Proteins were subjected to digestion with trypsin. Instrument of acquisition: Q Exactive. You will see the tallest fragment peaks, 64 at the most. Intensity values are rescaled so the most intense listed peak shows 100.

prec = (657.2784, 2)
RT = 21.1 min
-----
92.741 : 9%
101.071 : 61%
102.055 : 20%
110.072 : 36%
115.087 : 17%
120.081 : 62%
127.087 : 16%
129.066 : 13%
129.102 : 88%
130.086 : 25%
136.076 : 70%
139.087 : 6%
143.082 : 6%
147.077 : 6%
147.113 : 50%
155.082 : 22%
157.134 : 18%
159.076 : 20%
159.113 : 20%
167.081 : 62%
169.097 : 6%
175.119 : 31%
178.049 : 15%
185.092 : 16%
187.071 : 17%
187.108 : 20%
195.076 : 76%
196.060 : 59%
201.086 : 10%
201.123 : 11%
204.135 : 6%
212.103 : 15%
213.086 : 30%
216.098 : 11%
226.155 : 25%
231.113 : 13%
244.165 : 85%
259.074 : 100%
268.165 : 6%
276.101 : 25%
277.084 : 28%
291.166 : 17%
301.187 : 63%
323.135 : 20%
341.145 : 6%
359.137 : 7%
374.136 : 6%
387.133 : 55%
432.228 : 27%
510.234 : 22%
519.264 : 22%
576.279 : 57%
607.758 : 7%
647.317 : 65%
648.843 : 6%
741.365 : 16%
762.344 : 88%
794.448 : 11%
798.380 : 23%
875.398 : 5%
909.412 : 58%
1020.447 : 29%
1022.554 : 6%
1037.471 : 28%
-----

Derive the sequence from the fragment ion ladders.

In neutral form, the 2+ precursor at m/z 657.2784 has a mass of 1312.542 Da.

y ions read from the C-terminal end; the starting point is water plus a proton (19.018):
y1 147.113: +128.095 = K
y2 244.165: +97.052 = P
y3 301.187: +57.022 = G
y4 432.228: +131.041 = M
y5 519.264: +87.036 = S
y6 576.279: +57.015 = G
y7 647.317: +71.038 = A
y8 762.344: +115.027 = D
y9 909.412: +147.068 = F
y10 1037.471: +128.059 = Q
From the last y ion up to MH+: 276.08 = possibly E + M(+15.99)

Combined: (276.08 Da)QFDAGSMGPK. These steps give only the mass of each gap.

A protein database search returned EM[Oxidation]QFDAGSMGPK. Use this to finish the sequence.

EM[Oxidation] weighs 276.078, for the gap of 276.08.
The whole peptide comes to 1312.543 Da, against 1312.542 measured.

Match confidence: 99%
Explained peaks:
- 101.07: immonium Q
- 102.06: a1+
- 120.08: immonium F
- 127.09: internal GP-CO
- 129.07: internal AG
- 129.10: y1-H2O+
- 130.09: y1-NH3+
- 147.11: y1+
- 155.08: internal GP
- 159.08: internal DA-CO
- 187.07: internal DA
- 213.09: b2-CH4SO+
- 216.10: internal AGS
- 226.16: y2-H2O+
- 244.17: y2+
- 259.07: b2-H2O+
- 276.10: internal M[Oxidation]Q
- 277.08: b2+
- 301.19: y3+
- 341.15: b3-CH4SO+
- 387.13: b3-H2O+
- 432.23: y4+
- 510.23: y10-H2O++
- 519.26: y5+
- 576.28: y6+
- 647.32: y7+
- 762.34: y8+
- 909.41: y9+
- 1020.45: y10-NH3+
- 1037.47: y10+